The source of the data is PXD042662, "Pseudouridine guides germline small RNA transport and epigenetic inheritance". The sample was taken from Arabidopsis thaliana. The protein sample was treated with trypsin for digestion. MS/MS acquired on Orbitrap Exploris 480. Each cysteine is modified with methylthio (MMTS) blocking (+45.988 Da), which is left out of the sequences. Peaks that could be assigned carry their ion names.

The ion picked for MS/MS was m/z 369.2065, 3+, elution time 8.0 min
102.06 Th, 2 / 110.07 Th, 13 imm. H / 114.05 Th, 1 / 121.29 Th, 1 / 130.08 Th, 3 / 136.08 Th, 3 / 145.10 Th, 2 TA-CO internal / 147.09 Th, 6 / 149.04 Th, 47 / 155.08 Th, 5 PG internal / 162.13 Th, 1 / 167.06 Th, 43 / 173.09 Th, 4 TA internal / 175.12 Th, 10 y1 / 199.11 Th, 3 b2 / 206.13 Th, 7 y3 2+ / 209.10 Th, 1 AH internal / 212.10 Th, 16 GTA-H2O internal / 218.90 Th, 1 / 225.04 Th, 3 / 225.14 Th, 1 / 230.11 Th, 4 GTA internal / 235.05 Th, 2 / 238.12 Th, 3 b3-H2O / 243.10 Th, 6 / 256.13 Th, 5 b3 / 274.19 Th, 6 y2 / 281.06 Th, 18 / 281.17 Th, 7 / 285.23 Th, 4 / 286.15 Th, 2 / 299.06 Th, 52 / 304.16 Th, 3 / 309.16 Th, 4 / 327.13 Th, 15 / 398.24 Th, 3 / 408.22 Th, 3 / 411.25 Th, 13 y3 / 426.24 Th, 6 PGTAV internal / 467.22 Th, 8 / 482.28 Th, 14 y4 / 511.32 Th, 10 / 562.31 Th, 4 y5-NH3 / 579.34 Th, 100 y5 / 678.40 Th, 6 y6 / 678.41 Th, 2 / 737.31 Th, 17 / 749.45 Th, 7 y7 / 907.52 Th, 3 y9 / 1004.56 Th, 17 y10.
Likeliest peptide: TPGTAVPAHVR (90%)
Chemical formula: C48H80N16O14
Theoretical neutral mass: 1104.6040 Da
Precursor error: -5.7 ppm
Matched intensity: 48%
Backbone bonds with an ion: 10 of 10
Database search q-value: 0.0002
Observed mass: 1104.598 Da
Stretches of unproven order: none